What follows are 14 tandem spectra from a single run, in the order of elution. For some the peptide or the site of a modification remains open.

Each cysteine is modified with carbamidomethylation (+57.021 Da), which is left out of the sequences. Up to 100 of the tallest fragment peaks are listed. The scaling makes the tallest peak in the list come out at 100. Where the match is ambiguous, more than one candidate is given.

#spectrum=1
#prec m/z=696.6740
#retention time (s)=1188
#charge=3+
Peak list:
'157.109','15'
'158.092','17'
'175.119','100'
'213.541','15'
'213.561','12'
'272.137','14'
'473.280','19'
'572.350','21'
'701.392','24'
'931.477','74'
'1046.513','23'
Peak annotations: 157.11 is y1-18; 158.09 is y1-17; 175.12 is y1; 272.14 is y2-17; 473.28 is y4; 572.35 is y5; 701.39 is y6; 931.48 is y8; 1046.51 is y9
Candidate sequences:
1. RAQEQGRTDDTEEVIANR (90%)
PTMs: none; Intensity explained: 92%

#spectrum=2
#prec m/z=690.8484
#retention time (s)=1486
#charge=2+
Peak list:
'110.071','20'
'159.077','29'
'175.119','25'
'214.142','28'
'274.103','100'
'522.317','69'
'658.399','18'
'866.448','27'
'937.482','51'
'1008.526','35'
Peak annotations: 110.07 is imm H; 159.08 is b2; 175.12 is y1; 274.10 is b3; 522.32 is y4; 866.45 is y8; 937.48 is y9; 1008.53 is y10
Candidate sequences:
1. SADVAAAASDHPIR (99%)
PTMs: none; Intensity explained: 89%

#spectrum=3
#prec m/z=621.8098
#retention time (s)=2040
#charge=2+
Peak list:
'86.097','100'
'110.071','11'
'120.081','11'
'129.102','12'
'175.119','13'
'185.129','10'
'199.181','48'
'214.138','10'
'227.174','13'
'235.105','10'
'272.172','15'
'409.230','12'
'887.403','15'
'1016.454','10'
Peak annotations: 86.10 is imm L/I; 110.07 is imm H; 175.12 is y1; 199.18 is a2; 227.17 is b2; 272.17 is y2; 409.23 is y3; 887.40 is y7; 1016.45 is y8
Candidate sequences:
1. LLEDYAEHPR (95%)
PTMs: none; Intensity explained: 81%

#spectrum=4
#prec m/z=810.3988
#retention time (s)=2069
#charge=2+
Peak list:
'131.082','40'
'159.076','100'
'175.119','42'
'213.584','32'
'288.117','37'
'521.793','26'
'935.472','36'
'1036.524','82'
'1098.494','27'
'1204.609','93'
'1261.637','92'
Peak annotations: 131.08 is a2; 159.08 is b2; 175.12 is y1; 288.12 is b3; 935.47 is y9; 1036.52 is y10; 1204.61 is y12; 1261.64 is y13
Candidate sequences:
1. SAEAGPATSSTGDVITR (90%)
PTMs: none; Intensity explained: 86%

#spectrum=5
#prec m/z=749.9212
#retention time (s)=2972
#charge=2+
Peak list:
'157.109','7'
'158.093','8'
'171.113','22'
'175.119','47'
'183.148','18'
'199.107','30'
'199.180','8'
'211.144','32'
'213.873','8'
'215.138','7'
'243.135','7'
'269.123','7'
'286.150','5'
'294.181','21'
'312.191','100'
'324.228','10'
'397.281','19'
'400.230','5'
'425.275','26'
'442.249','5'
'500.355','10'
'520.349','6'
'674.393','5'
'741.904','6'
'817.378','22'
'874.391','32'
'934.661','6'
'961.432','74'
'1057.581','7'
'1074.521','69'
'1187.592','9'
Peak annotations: 157.11 is y1-18; 158.09 is y1-17; 175.12 is y1; 269.12 is b2-17; 286.15 is b2; 442.25 is b3; 500.36 is y4; 1057.58 is y9
Candidate sequences:
1. ERRDELAEIIVR (90%)
PTMs: none; Intensity explained: 15%
Probably mixed in: TPLIISGPSSGEANR, 2+, precursor 749.90. Ions: 199.11 is b2; 312.19 is b3; 425.28 is b4; 817.38 is y8; 961.43 is y10; 1074.52 is y11; 1187.59 is y12

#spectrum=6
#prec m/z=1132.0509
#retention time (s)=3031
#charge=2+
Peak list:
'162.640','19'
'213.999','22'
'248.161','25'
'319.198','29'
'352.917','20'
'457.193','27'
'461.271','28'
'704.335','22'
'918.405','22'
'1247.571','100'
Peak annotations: 248.16 is y2; 319.20 is y3; 457.19 is internal-PTEE; 461.27 is y5; 918.41 is b8; 1247.57 is b11
Candidate sequences:
1. TRTTEDVDTEVPTEEVAAATK (90%)
PTMs: none; Intensity explained: 74%

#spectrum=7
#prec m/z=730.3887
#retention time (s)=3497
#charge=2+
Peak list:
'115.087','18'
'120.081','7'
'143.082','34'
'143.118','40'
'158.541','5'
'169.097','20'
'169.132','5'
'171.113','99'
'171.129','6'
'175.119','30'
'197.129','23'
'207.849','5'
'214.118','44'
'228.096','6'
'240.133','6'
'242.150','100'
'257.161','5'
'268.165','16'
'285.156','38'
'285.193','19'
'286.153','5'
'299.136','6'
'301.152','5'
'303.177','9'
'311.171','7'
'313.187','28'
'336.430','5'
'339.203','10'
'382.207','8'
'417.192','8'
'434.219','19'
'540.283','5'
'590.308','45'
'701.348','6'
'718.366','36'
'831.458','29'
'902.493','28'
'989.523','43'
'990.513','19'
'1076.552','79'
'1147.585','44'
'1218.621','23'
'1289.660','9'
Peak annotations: 115.09 is internal-AA-28; 143.08 is internal-AA; 143.12 is a2; 171.11 is b2; 175.12 is y1; 214.12 is internal-AAA; 242.15 is b3; 285.16 is internal-QGV; 285.19 is a4; 286.15 is y2-17; 301.15 is internal-AAAS; 303.18 is y2; 313.19 is b4; 417.19 is y3-17; 434.22 is y3; 540.28 is b7-18; 590.31 is y5; 701.35 is y6-17; 718.37 is y6; 831.46 is y7; 902.49 is y8; 989.52 is y9; 1076.55 is y10; 1147.59 is y11; 1218.62 is y12; 1289.66 is y13
Candidate sequences:
1. VAAAASSALQGVMQR (99%)
PTMs: none; Intensity explained: 84%

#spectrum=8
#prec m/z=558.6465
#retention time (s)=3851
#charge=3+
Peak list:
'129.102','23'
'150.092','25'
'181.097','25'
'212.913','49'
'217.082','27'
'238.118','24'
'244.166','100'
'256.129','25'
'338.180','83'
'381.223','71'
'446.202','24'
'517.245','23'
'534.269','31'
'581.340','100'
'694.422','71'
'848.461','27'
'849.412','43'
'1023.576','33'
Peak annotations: 129.10 is y1-18; 217.08 is internal-SE; 238.12 is internal-APS-18; 244.17 is y2; 256.13 is internal-APS; 338.18 is internal-TVH; 381.22 is y3; 534.27 is b6-18; 581.34 is y5; 694.42 is y6; 849.41 is b9-18; 1023.58 is y9
Candidate sequences:
1. QPAPSAVSEILTVHPK (90%)
PTMs: none; Intensity explained: 79%

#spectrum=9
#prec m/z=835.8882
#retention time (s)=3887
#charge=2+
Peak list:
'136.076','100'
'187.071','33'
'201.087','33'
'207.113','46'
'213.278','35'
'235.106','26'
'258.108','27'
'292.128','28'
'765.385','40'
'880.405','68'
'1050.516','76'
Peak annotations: 136.08 is imm Y; 187.07 is internal-GE; 201.09 is internal-EA; 207.11 is a2; 235.11 is b2; 258.11 is internal-GEA; 292.13 is b3; 765.39 is y7; 880.41 is y8; 1050.52 is y10
Candidate sequences:
1. AYGEAEGIDATEFAAR (90%)
PTMs: none; Intensity explained: 93%

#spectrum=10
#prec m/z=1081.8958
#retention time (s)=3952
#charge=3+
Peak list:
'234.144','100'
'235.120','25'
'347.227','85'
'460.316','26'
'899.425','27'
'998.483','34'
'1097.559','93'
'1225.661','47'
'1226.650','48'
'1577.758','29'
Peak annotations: 234.14 is y2; 235.12 is internal-PH; 347.23 is y3; 460.32 is y4; 899.43 is b8; 998.48 is b9; 1097.56 is b10; 1225.66 is b11
Candidate sequences:
1. DDVERGQVVVKPGSVTPHTNFEGTAYILSK (60%)

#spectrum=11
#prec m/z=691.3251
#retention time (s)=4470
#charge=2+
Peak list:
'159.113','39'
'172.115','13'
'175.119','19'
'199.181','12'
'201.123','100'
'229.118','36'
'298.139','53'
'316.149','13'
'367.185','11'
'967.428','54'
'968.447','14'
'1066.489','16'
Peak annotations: 175.12 is y1; 201.12 is a2; 229.12 is b2; 298.14 is b3-18; 316.15 is b3; 967.43 is y8; 1066.49 is y9
Candidate sequences:
1. DLSVSESTWAMR (90%)
PTMs: none; Intensity explained: 77%

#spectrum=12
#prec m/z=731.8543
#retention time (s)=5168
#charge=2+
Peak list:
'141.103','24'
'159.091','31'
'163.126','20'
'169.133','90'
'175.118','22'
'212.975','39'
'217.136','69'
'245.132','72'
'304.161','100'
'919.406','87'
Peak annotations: 159.09 is imm W; 175.12 is y1; 217.14 is a2; 245.13 is b2; 304.16 is y2; 919.41 is y9
Candidate sequences:
1. LMLWGVDATGDER (90%)
PTMs: none; Intensity explained: 69%

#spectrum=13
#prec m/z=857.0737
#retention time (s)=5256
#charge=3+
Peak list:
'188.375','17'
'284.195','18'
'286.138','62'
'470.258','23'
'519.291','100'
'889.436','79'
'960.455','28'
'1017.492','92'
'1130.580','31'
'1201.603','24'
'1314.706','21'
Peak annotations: 284.20 is internal-IVA; 519.29 is y5; 889.44 is y9; 1130.58 is y12
Candidate sequences:
1. GALEDAGAM(ox)EYTTIVAAPASDPAGFK (60%)

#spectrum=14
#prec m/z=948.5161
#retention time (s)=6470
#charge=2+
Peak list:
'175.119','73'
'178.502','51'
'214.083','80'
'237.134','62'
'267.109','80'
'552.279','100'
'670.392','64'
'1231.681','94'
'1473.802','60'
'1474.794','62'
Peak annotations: 175.12 is y1; 237.13 is internal-VH; 267.11 is internal-HE; 552.28 is b5; 670.39 is y6; 1231.68 is y11; 1473.80 is y13; 1474.79 is y13 iso1
Candidate sequences:
1. SVVHELFTEIAPLVADR (90%)
PTMs: none; Intensity explained: 82%

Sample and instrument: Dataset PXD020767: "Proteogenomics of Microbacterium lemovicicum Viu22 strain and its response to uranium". Species sampled: Microbacterium sp. LEw-1055. Conditions of this sample: strain: Viu22. Proteins were proteolysed with trypsin. What were the spectra measured on? Q Exactive HF.